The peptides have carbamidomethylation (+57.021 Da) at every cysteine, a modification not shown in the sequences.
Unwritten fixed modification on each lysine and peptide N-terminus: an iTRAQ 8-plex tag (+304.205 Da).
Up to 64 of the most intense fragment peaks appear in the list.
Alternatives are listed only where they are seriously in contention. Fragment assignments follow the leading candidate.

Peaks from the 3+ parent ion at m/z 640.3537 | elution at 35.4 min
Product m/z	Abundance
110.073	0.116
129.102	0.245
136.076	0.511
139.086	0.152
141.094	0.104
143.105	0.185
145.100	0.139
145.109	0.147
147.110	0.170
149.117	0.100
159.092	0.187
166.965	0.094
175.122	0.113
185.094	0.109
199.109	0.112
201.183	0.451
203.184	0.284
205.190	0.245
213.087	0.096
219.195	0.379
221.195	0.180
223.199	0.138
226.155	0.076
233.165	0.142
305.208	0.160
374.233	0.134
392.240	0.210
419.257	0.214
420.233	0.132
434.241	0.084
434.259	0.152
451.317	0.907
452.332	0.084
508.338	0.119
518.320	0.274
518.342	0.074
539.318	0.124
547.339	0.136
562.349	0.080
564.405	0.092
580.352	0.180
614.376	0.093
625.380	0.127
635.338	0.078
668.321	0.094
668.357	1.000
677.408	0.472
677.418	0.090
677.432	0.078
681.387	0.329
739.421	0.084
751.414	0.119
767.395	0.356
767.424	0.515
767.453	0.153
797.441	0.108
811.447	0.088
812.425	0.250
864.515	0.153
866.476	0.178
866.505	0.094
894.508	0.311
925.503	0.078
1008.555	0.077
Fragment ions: 451.317 = y1 +K | 580.352 = y2 +E | 677.418 = y3 +P | 392.240 = b1 +S | 539.318 = b2 +F | 668.357 = b3 +E | 767.424 = b4 +V | 866.505 = b5 +V | 562.349 = y2-H2O
Ranking:
1) SFEVVFNDPEK 0.90
PTMs: only the fixed ones
Calculated monoisotopic mass: 1918.0298 Da
Matched intensity: 25%
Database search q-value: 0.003
Protein's organism: Felis catus
Neutral mass: 1918.039 Da

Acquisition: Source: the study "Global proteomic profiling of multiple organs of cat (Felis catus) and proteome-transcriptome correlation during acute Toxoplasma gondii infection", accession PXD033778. The sample comes from Felis catus. Conditions of this sample: time: 7 days post-infection. Digested with trypsin. Instrument of acquisition: TripleTOF 5600.